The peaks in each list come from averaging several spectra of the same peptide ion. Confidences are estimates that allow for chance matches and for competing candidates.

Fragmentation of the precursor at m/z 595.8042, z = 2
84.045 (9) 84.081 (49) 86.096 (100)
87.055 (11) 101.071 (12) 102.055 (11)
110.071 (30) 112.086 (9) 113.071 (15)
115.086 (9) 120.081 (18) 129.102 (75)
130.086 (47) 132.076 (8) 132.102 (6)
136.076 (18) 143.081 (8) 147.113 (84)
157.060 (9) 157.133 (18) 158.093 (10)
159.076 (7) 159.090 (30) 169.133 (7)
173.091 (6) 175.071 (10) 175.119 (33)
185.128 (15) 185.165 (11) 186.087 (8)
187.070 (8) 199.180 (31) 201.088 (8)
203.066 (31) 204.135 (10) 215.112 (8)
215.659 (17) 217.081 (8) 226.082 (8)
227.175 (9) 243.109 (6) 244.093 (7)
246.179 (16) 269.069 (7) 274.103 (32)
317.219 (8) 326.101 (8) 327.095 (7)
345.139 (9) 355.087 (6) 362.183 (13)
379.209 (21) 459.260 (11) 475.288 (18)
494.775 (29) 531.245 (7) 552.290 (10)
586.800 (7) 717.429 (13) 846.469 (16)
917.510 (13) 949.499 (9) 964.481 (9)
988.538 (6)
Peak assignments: 147.113 = y1 +K | 246.179 = y2 +V | 317.219 = y3 +A | 475.288 = y5 +GT | 717.429 = y7 +NK | 846.469 = y8 +E | 917.510 = y9 +A | 459.260 = y9 2+ | 988.538 = y10 +A | 494.775 = y10 2+ | 552.290 = y11 2+ +D | 203.066 = b2 +SD | 274.103 = b3 +A | 345.139 = b4 +A | 129.102 = y1-H2O | 130.086 = y1-NH3 | 175.071 = a2 | 586.800 = precursor-H2O 2+ | 84.045 = E-H2O immonium | 84.081 = K-NH3 immonium | 87.055 = N immonium | 102.055 = E immonium
Best candidate: SDAAENKGTAVK - 0.99
Monoisotopic mass: 1189.5939 Da
Explained intensity: 46%
Source protein: Small ribosomal subunit protein uS7 (rpsG, P02359)
Stretches of unproven order: N6-K7, G8-T9

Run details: The sample analysed here came from Escherichia coli. Which fragmentation method? HCD.